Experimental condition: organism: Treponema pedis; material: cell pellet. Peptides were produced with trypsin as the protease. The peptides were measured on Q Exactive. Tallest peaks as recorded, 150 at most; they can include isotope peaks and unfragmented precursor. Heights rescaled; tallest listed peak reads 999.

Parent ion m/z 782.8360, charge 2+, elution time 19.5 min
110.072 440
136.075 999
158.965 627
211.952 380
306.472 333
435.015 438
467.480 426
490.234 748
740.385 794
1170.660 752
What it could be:
1. YSDNSEEHINSNR: 0.60
Neutral mass: 1563.657 Da
Identified fragments: 490.23 [y4] | 740.39 [y6] | 110.07 [Imm-H] | 136.08 [Imm-Y]